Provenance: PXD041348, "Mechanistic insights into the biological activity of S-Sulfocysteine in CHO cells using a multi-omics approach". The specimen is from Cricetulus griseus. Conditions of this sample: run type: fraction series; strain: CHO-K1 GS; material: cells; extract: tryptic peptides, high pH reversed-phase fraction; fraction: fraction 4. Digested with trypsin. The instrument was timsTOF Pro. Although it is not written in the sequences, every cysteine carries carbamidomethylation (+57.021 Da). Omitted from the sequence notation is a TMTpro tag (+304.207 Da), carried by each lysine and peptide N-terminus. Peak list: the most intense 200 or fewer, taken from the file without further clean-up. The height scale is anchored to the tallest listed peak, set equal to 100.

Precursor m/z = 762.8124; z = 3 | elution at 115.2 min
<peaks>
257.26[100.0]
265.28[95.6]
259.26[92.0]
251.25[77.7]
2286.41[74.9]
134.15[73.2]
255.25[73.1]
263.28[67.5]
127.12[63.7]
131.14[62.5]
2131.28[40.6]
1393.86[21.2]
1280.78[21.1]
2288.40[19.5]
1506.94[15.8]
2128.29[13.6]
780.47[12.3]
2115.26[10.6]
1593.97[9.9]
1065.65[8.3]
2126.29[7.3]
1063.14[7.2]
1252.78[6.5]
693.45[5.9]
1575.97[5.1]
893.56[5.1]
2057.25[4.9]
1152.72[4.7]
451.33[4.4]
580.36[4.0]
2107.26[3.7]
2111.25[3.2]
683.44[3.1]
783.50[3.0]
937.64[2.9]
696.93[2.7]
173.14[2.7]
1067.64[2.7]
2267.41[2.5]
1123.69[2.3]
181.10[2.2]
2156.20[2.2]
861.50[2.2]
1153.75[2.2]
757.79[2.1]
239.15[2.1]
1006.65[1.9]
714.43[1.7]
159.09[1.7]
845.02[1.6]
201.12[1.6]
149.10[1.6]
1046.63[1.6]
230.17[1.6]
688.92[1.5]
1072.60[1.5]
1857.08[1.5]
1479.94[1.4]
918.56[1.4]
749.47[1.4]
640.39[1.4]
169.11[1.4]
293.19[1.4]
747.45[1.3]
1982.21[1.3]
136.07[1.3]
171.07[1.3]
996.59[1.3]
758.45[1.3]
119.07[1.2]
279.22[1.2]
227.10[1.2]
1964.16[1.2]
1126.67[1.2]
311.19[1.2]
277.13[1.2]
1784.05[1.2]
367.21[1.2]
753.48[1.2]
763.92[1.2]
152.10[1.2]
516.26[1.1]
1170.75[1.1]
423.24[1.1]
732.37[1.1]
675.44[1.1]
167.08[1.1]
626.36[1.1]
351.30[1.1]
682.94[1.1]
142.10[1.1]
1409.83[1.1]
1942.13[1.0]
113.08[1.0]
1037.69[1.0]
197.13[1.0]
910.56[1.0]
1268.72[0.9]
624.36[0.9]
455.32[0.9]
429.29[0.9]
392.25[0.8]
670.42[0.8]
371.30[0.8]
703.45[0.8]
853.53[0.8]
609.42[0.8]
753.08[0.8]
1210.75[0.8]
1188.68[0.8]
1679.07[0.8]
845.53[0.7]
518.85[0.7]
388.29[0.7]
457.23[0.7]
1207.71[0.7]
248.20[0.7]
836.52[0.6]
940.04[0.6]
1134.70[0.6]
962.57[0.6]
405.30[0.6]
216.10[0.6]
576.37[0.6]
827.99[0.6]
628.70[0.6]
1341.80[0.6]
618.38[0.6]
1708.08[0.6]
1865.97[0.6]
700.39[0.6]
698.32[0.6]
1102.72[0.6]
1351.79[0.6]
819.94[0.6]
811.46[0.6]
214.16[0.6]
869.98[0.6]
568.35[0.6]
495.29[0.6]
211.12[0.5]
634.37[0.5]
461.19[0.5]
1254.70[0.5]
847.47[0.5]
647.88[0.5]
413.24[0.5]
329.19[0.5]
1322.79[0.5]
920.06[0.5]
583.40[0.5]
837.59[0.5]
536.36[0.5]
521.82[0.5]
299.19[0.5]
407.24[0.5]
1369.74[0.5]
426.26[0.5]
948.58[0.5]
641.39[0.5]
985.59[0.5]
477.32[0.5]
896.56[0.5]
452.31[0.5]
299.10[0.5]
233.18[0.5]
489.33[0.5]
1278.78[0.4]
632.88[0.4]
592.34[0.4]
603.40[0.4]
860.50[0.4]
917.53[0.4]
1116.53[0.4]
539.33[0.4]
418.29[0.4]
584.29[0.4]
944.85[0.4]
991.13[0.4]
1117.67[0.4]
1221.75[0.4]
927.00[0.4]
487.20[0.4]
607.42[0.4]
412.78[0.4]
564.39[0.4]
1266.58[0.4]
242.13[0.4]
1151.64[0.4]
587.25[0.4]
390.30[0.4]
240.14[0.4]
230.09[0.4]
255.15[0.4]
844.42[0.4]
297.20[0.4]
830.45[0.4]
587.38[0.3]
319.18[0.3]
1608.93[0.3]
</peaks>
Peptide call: SKLQSQLLSLEK [good]
Modifications: only the fixed ones; Chemical formula: C84[13C]21H183N19[15N]6O29; Calculated monoisotopic mass: 2285.4140 Da; Precursor mass error: +0.6 ppm; Share of listed intensity explained: 34%; Bond coverage: 9 of 11; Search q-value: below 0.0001; Neutral mass: 2285.415 Da; Residues the ladder does not order: L3-S5
Fragment ions: parent at 2286.41, reporter ion at 134.15, reporter ion at 127.12, reporter ion at 131.14, b7 at 1393.86, b6 at 1280.78, b8 at 1506.94, y4 at 780.47, b9 at 1593.97, a6 at 1252.78, y3 at 693.45, b9-H2O at 1575.97, y5 at 893.56, b5 at 1152.72, y2 at 580.36, y6 at 1006.65, b10-H2O++ at 845.02, b7-NH3++ at 688.92, b11++ at 918.56, y3-H2O at 675.44, b1 at 392.25, b10-H2O++ 13C at 845.53, y7 at 1134.70, b5-NH3++ at 568.35, y7-NH3 at 1117.67, b2++ at 412.78